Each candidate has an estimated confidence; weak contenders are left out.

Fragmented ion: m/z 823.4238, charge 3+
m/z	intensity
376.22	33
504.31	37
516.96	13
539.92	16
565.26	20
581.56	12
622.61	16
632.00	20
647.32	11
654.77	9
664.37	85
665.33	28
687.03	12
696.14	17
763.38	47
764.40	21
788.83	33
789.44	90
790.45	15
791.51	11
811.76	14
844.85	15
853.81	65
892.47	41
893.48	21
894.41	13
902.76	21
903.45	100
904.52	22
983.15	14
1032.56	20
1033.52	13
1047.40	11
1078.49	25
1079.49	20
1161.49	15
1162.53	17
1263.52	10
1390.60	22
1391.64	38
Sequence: [TMT6plex]-TSFGPALEETQWEVC[Carbamidomethyl]QK[TMT6plex]
Match confidence: 0.99
Other possibilities: -
PTMs: a TMT 6/10/11-plex tag on the N-terminus, carbamidomethylation on C15 and a TMT 6/10/11-plex tag on K17; Molecular formula: C104[13C]8H172N24[15N]2O34S; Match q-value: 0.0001; Protein: Leucine zipper putative tumor suppressor 1 (LZTS1, Q9Y250); Position in protein: 371-387; Organism: Homo sapiens; Precursor neutral mass: 2467.250 Da; Residues whose order the peaks leave open: T1-F3, G4-L7
Fragment matches: 903.45 b7; 664.37 y3; 853.81 b13(2+); 763.38 y4; 892.47 y5; 504.31 y2; 788.83 b12(2+); 376.22 y1; 665.33 y3 isotope; 1078.49 y6; 1390.60 b11; 904.52 b7 isotope; 893.48 y5 isotope; 902.76 b14(2+); 764.40 y4 isotope; 1079.49 y6 isotope; 565.26 b3; 632.00 b10(2+); 1032.56 b8; 696.14 b11(2+); 539.92 y6(2+); 1161.49 b9; 983.15 b15(2+); 516.96 b8(2+); 1033.52 b8 isotope; 581.56 b9(2+); 687.03 b11-H2O(2+); 1047.40 b16(2+); 647.32 y3-NH3; 654.77 y8(2+)

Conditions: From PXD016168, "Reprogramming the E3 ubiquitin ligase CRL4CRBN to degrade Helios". The material is from Homo sapiens. Urea lysis, reduction/alkylation, methanol/chloroform precipitation, LysC/trypsin digestion, TMT 11-plex labelling, high-pH reversed-phase fractionation into 24 pooled fractions; nanoLC 190 min gradient on Orbitrap Fusion Lumos. Experimental condition: run type: fraction series; strain: Jurkat; material: cells; health: T-cell acute lymphoblastic leukemia cell line; time: 4 hours; tmt channels: vehicle (DMSO) x3, ALV1 1 µM, ALV2 1 µM; fraction: 6. Cleaved with trypsin. Mass spectrometer Orbitrap Fusion Lumos, fragmentation CID. Low-resolution MS/MS; allow 0.5 m/z on fragment masses.